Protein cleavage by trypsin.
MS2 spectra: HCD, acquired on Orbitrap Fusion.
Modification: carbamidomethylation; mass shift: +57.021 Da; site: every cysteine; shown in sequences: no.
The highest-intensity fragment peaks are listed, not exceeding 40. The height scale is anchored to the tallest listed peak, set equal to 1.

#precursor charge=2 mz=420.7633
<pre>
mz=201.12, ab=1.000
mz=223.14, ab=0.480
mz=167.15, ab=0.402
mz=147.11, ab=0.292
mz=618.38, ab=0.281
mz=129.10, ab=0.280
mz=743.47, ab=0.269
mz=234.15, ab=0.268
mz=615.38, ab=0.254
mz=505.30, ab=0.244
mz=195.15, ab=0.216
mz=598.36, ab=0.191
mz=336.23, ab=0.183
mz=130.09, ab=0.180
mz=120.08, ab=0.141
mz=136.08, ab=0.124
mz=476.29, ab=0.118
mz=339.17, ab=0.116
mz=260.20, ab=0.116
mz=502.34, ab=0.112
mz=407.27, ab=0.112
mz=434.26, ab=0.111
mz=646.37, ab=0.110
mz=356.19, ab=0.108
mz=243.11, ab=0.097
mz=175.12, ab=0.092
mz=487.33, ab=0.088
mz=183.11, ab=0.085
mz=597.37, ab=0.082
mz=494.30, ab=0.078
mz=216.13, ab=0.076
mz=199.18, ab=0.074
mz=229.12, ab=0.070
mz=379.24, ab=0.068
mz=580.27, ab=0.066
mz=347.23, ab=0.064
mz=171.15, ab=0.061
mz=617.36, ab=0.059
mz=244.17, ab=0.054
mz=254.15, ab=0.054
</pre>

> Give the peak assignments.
{"147.11": "y1", "129.10": "y1-H2O", "743.47": "y7", "130.09": "y1-NH3", "476.29": "b5-H2O", "260.20": "y2", "407.27": "b4", "434.26": "y4", "494.30": "b5", "347.23": "y3"}

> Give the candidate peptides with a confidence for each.
PIVPSSIK
Confidence: high

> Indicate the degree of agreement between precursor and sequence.
By calculation the m/z is 420.7631, which means an error of +0.5 ppm.

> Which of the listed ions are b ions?
b4 and b5.

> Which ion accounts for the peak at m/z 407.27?
m/z 407.27 is due to b4, that is, the first 4 residues (PIVP), charge 1+.

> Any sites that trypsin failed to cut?
It has none.